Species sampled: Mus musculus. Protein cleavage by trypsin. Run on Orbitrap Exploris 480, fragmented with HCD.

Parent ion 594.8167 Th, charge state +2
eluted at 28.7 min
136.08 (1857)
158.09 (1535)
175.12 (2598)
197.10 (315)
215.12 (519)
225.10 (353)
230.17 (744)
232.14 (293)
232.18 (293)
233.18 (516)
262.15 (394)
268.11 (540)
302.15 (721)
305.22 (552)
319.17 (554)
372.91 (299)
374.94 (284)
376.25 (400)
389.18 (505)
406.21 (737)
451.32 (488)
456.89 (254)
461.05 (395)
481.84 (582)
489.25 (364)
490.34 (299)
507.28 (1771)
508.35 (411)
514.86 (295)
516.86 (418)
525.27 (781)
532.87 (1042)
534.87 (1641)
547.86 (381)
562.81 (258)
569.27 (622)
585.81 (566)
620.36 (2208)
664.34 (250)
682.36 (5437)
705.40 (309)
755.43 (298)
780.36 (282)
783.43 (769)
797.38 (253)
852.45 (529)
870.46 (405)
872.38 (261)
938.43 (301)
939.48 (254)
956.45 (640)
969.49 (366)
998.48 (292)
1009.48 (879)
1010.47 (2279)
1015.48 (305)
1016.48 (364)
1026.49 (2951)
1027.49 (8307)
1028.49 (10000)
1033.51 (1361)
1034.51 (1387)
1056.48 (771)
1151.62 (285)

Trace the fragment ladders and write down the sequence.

Taking the precursor at m/z 594.8167 with its charge of 2+, we get a neutral mass of 1187.619 Da.

Reading from the C-terminal end, the y series starts at water plus a proton (19.018):
y1 175.12: +156.10 = R
y2 232.14: +57.02 = G
y3 319.17: +87.03 = S
y4 406.21: +87.04 = S
y5 569.27: +163.06 = Y
y6 682.36: +113.09 = L/I
y7 797.38: +115.02 = D
Subtract the last y ion from the whole peptide (MH+): 391.25 = S with the terminal +304.21

b ions, from the N-terminus, starting at a proton (1.007):
b2 507.28: +506.27 = perhaps A + M, or C + V, or D + S, after taking off the terminal +304.21 (order unknown)
b3 620.36: +113.08 = L/I
b4 783.43: +163.07 = Y
b5 870.46: +87.03 = S
From the final b ion to the full peptide (MH+, water subtracted): 300.16 = a stretch that the mass alone does not identify

We match the spectrum to [TMTpro]-SDLYSSGR, calculated mass 1187.611 Da. Telling L from I takes more than these masses.

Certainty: confident, 99%
Identified fragments:
m/z 175.12: y1
m/z 232.14: y2
m/z 319.17: y3
m/z 406.21: y4
m/z 569.27: y5
m/z 682.36: y6
m/z 797.38: y7
m/z 507.28: b2
m/z 620.36: b3
m/z 783.43: b4
m/z 870.46: b5
m/z 158.09: y1-NH3
m/z 215.12: y2-NH3
m/z 302.15: y3-NH3
m/z 389.18: y4-NH3
m/z 664.34: y6-H2O
m/z 780.36: y7-NH3
m/z 852.45: b5-H2O
m/z 939.48: b6-H2O
m/z 755.43: a4
m/z 585.81: prec-H2O 2+
m/z 136.08: Imm-Y
m/z 305.22: cleaved tag